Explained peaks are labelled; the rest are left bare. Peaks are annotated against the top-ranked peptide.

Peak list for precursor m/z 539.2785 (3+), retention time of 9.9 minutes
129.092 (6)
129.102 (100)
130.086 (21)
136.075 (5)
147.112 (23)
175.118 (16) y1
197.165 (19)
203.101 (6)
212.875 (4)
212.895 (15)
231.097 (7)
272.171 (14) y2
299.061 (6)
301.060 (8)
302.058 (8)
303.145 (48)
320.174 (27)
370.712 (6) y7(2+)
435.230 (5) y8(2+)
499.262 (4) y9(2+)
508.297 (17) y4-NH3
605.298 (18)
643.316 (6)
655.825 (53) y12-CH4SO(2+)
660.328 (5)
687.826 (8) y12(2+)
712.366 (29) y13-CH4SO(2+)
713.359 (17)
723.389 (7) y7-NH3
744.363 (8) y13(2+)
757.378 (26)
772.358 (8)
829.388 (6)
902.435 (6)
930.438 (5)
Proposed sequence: KLTEM[Oxidation]QESGAPRPR
Chance of being right: 0.99
PTMs: oxidation on M5
Precursor mass error: -0.7 ppm
Bond coverage: 7 of 13
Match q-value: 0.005
Protein: Small ribosomal subunit protein uS3 (rpsC, A0A1I7NCT6)
Protein positions: 218-231
Order taken from the database: T3-M5, S8-R12

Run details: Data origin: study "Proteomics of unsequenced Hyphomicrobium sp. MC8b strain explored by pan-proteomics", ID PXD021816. In terms of species, the sample is from Hyphomicrobium sp. MC8b. Experimental condition: strain: MC8b; material: cells; medium: mineral minimal medium; time: exponential phase; genome: PRJEB40967. The proteins had been digested by trypsin. Recorded on Q Exactive HF.